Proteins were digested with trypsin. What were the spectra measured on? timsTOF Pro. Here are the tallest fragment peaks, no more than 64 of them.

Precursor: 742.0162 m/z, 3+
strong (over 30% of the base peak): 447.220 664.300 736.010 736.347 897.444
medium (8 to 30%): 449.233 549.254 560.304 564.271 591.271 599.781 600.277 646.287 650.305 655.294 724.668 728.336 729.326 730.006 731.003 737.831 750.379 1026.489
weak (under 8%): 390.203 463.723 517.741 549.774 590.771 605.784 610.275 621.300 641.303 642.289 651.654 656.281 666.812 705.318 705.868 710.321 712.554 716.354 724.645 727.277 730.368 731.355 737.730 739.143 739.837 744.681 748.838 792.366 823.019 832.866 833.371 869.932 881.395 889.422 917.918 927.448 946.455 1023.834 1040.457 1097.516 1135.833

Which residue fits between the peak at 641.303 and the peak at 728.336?
Gap of 87.033 observed, consistent with residue mass 87.032 for serine (S).

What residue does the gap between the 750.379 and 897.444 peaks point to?
They sit 147.065 apart, and that matches phenylalanine (F) (residue mass 147.068).

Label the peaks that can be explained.
736.347 -> precursor-NH3^3 | 736.010 -> precursor-H2O^3 | 664.300 -> b13^2 | 897.444 -> y7 | 447.220 -> y4 | 750.379 -> y6 | 599.781 -> b12^2 | 600.277 -> b12^2 isotope | 655.294 -> b13-H2O^2 | 560.304 -> y5 | 1026.489 -> y8 | 549.254 -> b11^2 | 591.271 -> b12-NH3^2 | 564.271 -> y9^2 | 729.326 -> b14-NH3^2 | 728.336 -> b7 | 737.831 -> b14^2 | 449.233 -> y7^2 | 889.422 -> b16^2 | 590.771 -> b12-H2O^2 | 621.300 -> y10^2 | 641.303 -> b6 | 833.371 -> b15^2 isotope | 710.321 -> b7-H2O | 390.203 -> y3 | 1097.516 -> b11 | 832.866 -> b15^2 | 463.723 -> b9^2 | 739.837 -> y13-H2O^2 | 917.918 -> b17^2 | 792.366 -> y14^2

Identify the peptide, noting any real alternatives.
EGFGHLSPTGNTEFW(kyn)LGNEK [90%]

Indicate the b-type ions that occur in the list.
b6, b7, b9, b11, b12, b13, b14, b15, b16 and b17.

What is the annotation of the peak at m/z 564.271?
m/z 564.271 = y9^2; the last 9 residues (TEFWLGNEK), charge 2+.